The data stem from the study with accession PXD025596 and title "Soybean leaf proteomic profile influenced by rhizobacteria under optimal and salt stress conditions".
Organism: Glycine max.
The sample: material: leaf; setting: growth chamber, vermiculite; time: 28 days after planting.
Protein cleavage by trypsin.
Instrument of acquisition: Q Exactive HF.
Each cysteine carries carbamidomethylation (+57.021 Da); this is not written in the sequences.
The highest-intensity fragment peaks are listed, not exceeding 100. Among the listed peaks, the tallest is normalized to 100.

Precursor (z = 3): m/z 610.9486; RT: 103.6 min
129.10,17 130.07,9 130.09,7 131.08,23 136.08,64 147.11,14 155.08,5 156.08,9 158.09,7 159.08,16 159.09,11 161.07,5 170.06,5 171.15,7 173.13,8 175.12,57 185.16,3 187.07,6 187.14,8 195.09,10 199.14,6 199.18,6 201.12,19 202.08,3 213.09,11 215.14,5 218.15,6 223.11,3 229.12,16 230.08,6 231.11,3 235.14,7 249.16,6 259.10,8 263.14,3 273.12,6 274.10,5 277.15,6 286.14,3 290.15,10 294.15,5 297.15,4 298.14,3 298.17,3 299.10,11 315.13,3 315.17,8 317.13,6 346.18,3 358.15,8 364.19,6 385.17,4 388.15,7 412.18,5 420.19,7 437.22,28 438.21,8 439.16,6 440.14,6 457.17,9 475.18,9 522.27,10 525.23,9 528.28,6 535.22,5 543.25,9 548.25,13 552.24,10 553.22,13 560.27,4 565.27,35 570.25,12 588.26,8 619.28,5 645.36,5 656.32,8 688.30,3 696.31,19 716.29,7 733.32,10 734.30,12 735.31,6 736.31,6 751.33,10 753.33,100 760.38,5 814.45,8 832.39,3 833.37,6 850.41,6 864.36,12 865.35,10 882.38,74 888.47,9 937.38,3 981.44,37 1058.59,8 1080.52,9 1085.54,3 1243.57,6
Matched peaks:
mz,ion
175.12,y1+
290.15,y2+
437.22,y3+
565.27,y4+
696.31,y5+
753.33,y6+
882.38,y7+
981.44,y8+
1080.52,y9+
1243.57,y10+
159.08,b2+
274.10,b3+
388.15,b4+
475.18,b5+
588.26,b6+
751.33,b7+
158.09,y1-NH3+
273.12,y2-NH3+
420.19,y3-NH3+
548.25,y4-NH3+
736.31,y6-NH3+
864.36,y7-H2O+
865.35,y7-NH3+
457.17,b5-H2O+
570.25,b6-H2O+
733.32,b7-H2O+
734.30,b7-NH3+
832.39,b8-H2O+
833.37,b8-NH3+
131.08,a2+
560.27,a6+
171.15,int VV-CO
173.13,int SL-CO
187.07,int AD
199.14,int VV
201.12,int SL
202.08,int NS
229.12,int VE
230.08,int DN
235.14,int YV-CO
249.16,int LY-CO
263.14,int YV
277.15,int LY
286.14,int VEG
297.15,int NSL-H2O
315.17,int NSL
317.13,int GMQ
346.18,int SLY-H2O
364.19,int SLY
136.08,immonium Y
Hits:
- SADNSLYVVEGMQFDR (99%)
Precursor error: -0.8 ppm | Matched intensity: 69% | Backbone bonds with an ion: 14 of 15 | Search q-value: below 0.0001 | Precursor neutral mass: 1829.824 Da | Stretches of unproven order: S1-A2